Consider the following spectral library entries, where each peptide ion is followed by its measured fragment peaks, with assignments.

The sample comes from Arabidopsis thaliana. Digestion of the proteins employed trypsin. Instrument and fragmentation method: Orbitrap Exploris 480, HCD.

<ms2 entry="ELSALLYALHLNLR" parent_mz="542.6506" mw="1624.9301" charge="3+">
<m_z>120.0809 129.0664 131.0817 136.0760 149.5237 157.1353 159.0768 159.0922 175.1194 179.3202 185.1290 197.1293 199.1811 201.1241 215.1394 225.1242 227.1391 227.1755 227.2901 227.3055 235.0945 235.1086 243.1349 244.1654 249.1606 272.1618 277.1555 294.1454 312.1561 326.6993 337.1881 348.1923 357.2526 365.1831 383.1929 383.2420 385.2449 402.2459 418.7602 480.2575 496.2775 500.2909 515.3306 556.8332 613.3752 649.3995 652.3896 765.4742 824.8680 836.5120 999.5750 1097.2609 1112.6660 1113.6508 1270.4113</m_z>
<I>15 9 18 28 7 11 15 8 17 7 15 39 19 8 100 25 10 10 51 23 13 14 13 8 16 43 16 14 32 22 10 20 10 16 19 10 16 19 35 18 8 84 40 62 27 11 90 52 7 85 64 8 11 14 8</I>
<ann>"" "" "int(SA-CO)" "imm(Y)" "" "int(AL-CO)" "int(SA)" "" "y1" "" "int(AL)" "" "int(LL-CO)" "int(LS)" "a2" "b2-H2O" "" "int(LL)" "" "" "" "int(YA)" "b2" "" "int(LY-CO)" "int(LSA)" "int(LY)" "" "b3-H2O" "y5^2+" "" "int(LYA)" "" "" "b4-H2O" "y6^2+" "int(LSAL)" "y3" "y7^2+" "" "b5-H2O" "y8^2+" "y4" "y9^2+" "y10^2+" "" "y5" "y6" "" "y7" "y8" "" "y9" "" ""</ann>
</ms2>
Assignment confidence: high
Alternatives: EISALLYALHLNLR (very low)

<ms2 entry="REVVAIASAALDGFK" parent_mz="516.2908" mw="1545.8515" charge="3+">
<m_z>120.0811 129.1027 130.0867 131.0819 136.0761 141.0663 143.0820 147.1133 156.0658 157.0977 157.1341 159.0770 175.1194 185.1292 194.6251 212.1038 227.1034 227.2957 229.1193 230.1143 254.1506 278.1675 280.6497 286.1407 294.1826 300.1563 301.1515 334.7094 351.2037 357.1784 357.2247 370.2274 385.1852 385.2206 393.6973 404.7396 405.2119 426.2598 440.2571 456.2943 466.2308 468.1958 476.2535 484.2892 527.3317 538.3001 555.3266 567.2656 579.3152 640.4166 650.3526 668.4111 681.3212 711.4537 721.3900 739.4482 790.4114 808.4139 818.4095 826.4820 861.4482 879.4596 968.5524 992.5424</m_z>
<I>4 15 3 10 3 3 2 8 1 1 5 10 2 4 4 4 2 3 1 6 2 3 2 1 4 1 2 4 20 1 1 2 1 6 4 3 1 2 1 4 13 5 2 17 14 2 100 3 16 17 31 48 2 6 19 16 4 27 2 3 6 21 2 1</I>
<ann>"imm(F)" "y1-H2O" "y1-NH3" "int(AS-CO)" "" "int(AS-H2O)" "int(AA)" "y1" "" "" "int(AI-CO)" "int(AS)" "" "int(AI)" "" "int(ASA-H2O)" "" "" "int(EV)" "int(ASA)" "" "b5^2+" "" "int(LDG)" "y2" "int(ALD)" "int(ASAA)" "b6^2+" "y3" "int(ALDG)" "a3" "b7^2+" "" "b3" "" "b8-H2O^2+" "" "" "b9-H2O^2+" "a4" "y4" "" "" "b4" "a5" "b5-NH3" "b5" "" "y5" "a6" "y6" "b6" "" "a7" "y7" "b7" "y8-H2O" "" "" "b8" "y9-H2O" "y9" "b10" "y10"</ann>
</ms2>
Assignment confidence: very high

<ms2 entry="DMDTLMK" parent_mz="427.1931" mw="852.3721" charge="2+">
<m_z>120.0811 127.2867 129.1026 130.0865 136.0763 147.1133 153.0665 155.1190 159.0594 171.0770 171.4858 173.1290 175.1196 182.8138 183.1145 187.1447 198.0882 199.0725 201.0699 201.1228 213.6078 215.1403 217.0828 219.0805 227.2964 229.0655 233.1662 238.2575 247.0756 249.1613 260.1429 275.0472 278.1540 300.3404 312.1558 330.1680 353.1958 374.6737 391.2374 400.1769 417.7283 461.2107 464.2196 473.7446 492.2868 498.3403 513.7595 577.3121 589.3051 607.3134 622.3787 738.3543 742.4103 748.3375 759.7578 806.1346 872.3168</m_z>
<I>23 3 19 15 7 27 13 3 4 100 3 4 6 3 3 4 3 5 4 3 3 6 12 80 21 4 6 3 9 3 5 3 36 3 29 14 3 5 7 2 3 4 3 3 16 6 3 3 7 66 3 5 4 3 3 3 4</I>
<ann>"" "" "y1-H2O" "y1-NH3" "" "y1" "" "" "" "" "" "" "" "" "" "int(TL-CO)" "" "int(DT-H2O)" "" "" "" "int(TL)" "int(DT)" "a2" "" "b2-H2O" "" "" "b2" "" "y2-H2O" "" "y2" "" "int(DTL-H2O)" "int(DTL)" "" "" "y3" "" "" "int(MDTL)" "" "" "y4" "" "" "" "y5-H2O" "y5" "" "y6" "" "" "" "" ""</ann>
</ms2>
Assignment confidence: very high